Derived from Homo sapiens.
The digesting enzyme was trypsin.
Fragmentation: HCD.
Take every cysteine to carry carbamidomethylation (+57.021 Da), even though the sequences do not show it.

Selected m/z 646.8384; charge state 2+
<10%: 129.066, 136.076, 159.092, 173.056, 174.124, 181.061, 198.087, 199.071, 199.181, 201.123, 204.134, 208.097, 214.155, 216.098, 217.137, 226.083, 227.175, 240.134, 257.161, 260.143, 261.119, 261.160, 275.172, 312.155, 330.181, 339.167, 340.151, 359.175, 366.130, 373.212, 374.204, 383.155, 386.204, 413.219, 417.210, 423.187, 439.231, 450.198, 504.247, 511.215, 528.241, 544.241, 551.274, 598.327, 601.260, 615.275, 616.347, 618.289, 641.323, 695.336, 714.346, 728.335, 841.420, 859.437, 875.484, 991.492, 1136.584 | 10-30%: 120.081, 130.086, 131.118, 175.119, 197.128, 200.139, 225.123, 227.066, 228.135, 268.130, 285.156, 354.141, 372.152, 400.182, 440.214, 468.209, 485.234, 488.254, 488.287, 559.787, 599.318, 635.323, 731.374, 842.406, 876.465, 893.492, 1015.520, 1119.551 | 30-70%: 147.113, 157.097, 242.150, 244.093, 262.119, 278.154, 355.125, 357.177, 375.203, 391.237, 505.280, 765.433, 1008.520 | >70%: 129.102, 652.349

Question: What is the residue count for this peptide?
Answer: Length: 10 residues.

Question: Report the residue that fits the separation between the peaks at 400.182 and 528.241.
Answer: The separation is 128.059, consistent with glutamine (Q) at residue mass 128.059.

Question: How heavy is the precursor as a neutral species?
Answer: 1291.662 Da; that is (m/z − 1.00728) times 2.

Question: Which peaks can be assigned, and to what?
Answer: 120.08 [imm(F)]; 129.10 [a(1)]; 130.09 [y(1)-NH3]; 147.11 [y(1)]; 157.10 [b(1)]; 200.14 [internal-NL-CO]; 214.16 [internal-QI-CO]; 216.10 [internal-QD-CO]; 228.14 [internal-NL]; 242.15 [internal-QI]; 244.09 [internal-QD]; 257.16 [a(2)]; 260.14 [y(2)-H2O]; 261.16 [internal-IF]; 262.12 [internal-FN]; 268.13 [b(2)-NH3]; 278.15 [y(2)]; 285.16 [b(2)]; 357.18 [internal-DQI]; 359.18 [internal-NLM]; 372.15 [internal-QDQ]; 375.20 [internal-IFN]; 383.16 [b(3)-NH3]; 391.24 [y(3)]; 400.18 [b(3)]; 485.23 [internal-QDQI]; 488.25 [y(4)-NH3]; 488.29 [internal-IFNL]; 504.25 [internal-DQIF]; 505.28 [y(4)]; 511.22 [b(4)-NH3]; 528.24 [b(4)]; 559.79 [y(9)-H2O²⁺]; 635.32 [y(5)-NH3]; 641.32 [b(5)]; 652.35 [y(5)]; 765.43 [y(6)]; 876.47 [y(7)-NH3]; 893.49 [y(7)]; 991.49 [y(8)-NH3]; 1008.52 [y(8)]; 1015.52 [b(8)]; 1119.55 [y(9)-NH3]; 1136.58 [y(9)]

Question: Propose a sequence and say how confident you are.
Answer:
1) (carb)-LQDQIFNLMK (0.99)

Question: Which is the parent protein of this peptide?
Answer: Regulator of G-protein signaling 10 (RGS10, O43665), residues 130 to 139.

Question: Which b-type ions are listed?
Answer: b1, b2, b3, b4, b5 and b8.

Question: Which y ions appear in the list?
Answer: y1, y2, y3, y4, y5, y6, y7, y8 and y9.

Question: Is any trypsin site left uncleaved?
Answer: It has none.